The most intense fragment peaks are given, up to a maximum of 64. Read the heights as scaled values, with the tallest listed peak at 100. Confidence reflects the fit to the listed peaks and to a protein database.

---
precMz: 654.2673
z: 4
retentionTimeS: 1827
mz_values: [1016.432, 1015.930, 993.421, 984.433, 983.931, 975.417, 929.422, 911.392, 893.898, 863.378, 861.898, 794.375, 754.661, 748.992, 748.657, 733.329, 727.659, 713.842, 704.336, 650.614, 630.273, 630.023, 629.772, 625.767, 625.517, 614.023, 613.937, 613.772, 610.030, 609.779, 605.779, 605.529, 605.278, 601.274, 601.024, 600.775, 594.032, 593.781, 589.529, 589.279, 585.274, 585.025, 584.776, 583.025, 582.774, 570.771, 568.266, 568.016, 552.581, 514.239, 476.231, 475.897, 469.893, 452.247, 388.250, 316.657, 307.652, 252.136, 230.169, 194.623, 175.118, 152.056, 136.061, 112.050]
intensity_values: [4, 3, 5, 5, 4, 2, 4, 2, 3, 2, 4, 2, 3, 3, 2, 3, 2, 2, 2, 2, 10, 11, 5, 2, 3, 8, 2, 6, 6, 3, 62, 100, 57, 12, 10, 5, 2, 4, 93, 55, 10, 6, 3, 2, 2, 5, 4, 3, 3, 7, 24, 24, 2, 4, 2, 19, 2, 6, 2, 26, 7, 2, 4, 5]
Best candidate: (+304.21)-M(+15.99)QNS(+79.97)DDERPQVS(+79.97)DEDGRR
Probability correct: 0.80
Other candidates: nothing close
Marked peaks: 175.118 y1, 194.623 y3^2+, 252.136 y4^2+, 307.652 y5-H2O^2+, 316.657 y5^2+, 452.247 b1, 570.771 y10-H3PO4^2+, 629.772 prec-H3PO4^4+, 630.023 prec-H3PO4^4+ iso1, 630.273 prec-H3PO4^4+ iso2, 993.421 b6-H3PO4

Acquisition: Experimental condition: fraction: 1. Digested with trypsin. Precursor fragmentation: HCD.